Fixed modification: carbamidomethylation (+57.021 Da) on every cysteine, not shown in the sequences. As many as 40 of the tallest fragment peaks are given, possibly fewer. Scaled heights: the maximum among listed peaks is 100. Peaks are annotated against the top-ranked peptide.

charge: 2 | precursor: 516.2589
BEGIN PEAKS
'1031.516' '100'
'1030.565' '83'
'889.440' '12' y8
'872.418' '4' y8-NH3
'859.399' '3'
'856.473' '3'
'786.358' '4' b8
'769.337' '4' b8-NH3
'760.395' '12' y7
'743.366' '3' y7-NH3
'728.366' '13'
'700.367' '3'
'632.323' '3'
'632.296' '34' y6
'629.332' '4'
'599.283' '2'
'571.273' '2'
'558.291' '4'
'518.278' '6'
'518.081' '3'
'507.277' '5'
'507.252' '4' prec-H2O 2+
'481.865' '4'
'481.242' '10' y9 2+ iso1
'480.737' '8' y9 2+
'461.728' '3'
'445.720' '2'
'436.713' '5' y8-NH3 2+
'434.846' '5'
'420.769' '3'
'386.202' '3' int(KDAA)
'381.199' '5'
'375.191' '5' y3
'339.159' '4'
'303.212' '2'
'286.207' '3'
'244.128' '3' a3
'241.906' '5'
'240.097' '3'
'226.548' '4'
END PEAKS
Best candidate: AAEKDAAEAR - 99%
Molecular formula: C41H70N14O17 | Calculated mass: 1030.5043 Da | Error: -1.1 ppm | Bond coverage: 6 of 9 | Source protein: DNA repair protein RecN (CCNA_02062, A0A0H3C835) | Species: Caulobacter vibrioides | Stretches of unproven order: D5-A7, A9-R10

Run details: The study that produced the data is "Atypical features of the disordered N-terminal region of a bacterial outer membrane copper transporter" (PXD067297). The origin of the sample is Caulobacter vibrioides NA1000. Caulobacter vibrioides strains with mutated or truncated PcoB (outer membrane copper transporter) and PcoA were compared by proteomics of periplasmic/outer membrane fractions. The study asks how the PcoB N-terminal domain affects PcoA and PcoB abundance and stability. The proteins were cleaved with trypsin. Spectra from timsTOF Pro.